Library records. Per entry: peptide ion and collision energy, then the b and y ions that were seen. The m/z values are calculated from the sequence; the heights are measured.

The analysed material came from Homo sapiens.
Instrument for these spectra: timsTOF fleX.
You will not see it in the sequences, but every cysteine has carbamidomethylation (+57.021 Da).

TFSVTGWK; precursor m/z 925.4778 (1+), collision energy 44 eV
336.155 / 970 (b3)
390.214 / 999 (y3)
491.261 / 793 (y4)
590.330 / 735 (y5)
677.362 / 632 (y6)
779.372 / 940 (b7)

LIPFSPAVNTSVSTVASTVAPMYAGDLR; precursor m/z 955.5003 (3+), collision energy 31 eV
288.203 / 488 (y2)
460.251 / 165 (y4)
461.726 / 511 (y8^2+)
471.297 / 849 (b4)
497.245 / 601 (y9^2+)
531.289 / 481 (y5)
558.329 / 398 (b5)
655.381 / 563 (b6)
676.337 / 608 (y13^2+)
694.352 / 721 (y6)
725.872 / 668 (y14^2+)
726.419 / 406 (b7)
825.392 / 466 (y7)
825.487 / 518 (b8)
922.445 / 466 (y8)
993.482 / 999 (y9)
1020.507 / 353 (y20^2+)
1092.551 / 548 (y10)
1193.598 / 285 (y11)
1280.630 / 398 (y12)
1351.667 / 285 (y13)

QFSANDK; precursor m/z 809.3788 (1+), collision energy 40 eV
447.220 / 350 (y4)
534.252 / 999 (y5)
548.246 / 666 (b5)
663.273 / 981 (b6)
681.320 / 683 (y6)

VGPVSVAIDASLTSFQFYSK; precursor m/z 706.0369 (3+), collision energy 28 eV
453.721 / 749 (y7^2+)
504.245 / 999 (y8^2+)
539.319 / 576 (b6)
544.277 / 434 (y4)
604.303 / 749 (y10^2+)
610.356 / 456 (b7)
639.822 / 239 (y11^2+)
672.335 / 293 (y5)
723.440 / 652 (b8)
819.404 / 662 (y6)
906.436 / 619 (y7)
909.504 / 423 (b10)
996.536 / 510 (b11)
1007.483 / 890 (y8)
1120.567 / 109 (y9)
1207.599 / 923 (y10)

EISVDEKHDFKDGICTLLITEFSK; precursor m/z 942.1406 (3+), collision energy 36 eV
362.697 / 760 (y6^2+)
724.388 / 654 (y6)
837.472 / 460 (y7)
938.458 / 999 (b8)
994.475 / 371 (b17^2+)
1051.017 / 433 (b18^2+)